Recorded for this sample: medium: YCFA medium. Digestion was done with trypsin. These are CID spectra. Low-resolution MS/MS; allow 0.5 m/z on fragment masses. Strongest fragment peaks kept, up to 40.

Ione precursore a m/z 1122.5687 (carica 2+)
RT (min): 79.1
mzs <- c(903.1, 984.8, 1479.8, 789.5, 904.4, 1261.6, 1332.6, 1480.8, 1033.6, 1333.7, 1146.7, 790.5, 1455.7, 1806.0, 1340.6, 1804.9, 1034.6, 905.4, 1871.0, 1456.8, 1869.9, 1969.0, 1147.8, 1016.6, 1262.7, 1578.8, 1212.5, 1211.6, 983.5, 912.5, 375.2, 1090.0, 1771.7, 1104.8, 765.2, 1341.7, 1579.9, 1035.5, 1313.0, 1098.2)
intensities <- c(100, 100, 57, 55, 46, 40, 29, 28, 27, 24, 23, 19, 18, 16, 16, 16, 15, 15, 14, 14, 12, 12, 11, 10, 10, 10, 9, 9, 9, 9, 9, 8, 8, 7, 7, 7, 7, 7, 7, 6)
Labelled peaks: y3 +VTR 375.2, y7 789.5, y8 +D 904.4, y9 +E 1033.6, y10 +L 1146.7, y11 +D 1261.6, y12 +A 1332.6, y13 +F 1479.8, y14 +V 1578.8, y16 +PE 1804.9, y16++ 903.1, y17++ +Y 984.8, b6 765.2, b7 +F 912.5, b8 +A 983.5, b10 +DL 1211.6, b11 +E 1340.6, b12 +D 1455.7, b16 1869.9, b17 +V 1969.0, y7 13C 790.5, y8 13C 905.4, y9 13C 1034.6, y10 13C 1147.8, y11 13C 1262.7, y12 13C 1333.7, b11 13C 1341.7, b12 13C 1456.8, y13 13C 1480.8, y14 13C 1579.9, y16 13C 1806.0, b16 13C 1871.0
Match: YIYPEVFADLEDPFAVVTR [almost certain]
Modified residues: none | Chemical formula: C107H154N22O31 | Calculated mass: 2243.1150 Da | Mass error: +3.5 ppm | Share of listed intensity explained: 93% | Protein match: Iron complex transport system substrate-binding protein (SAMN02745229_03671, A0A1M6E6J7) | Residues: 350-368 | Protein's organism: Butyrivibrio fibrisolvens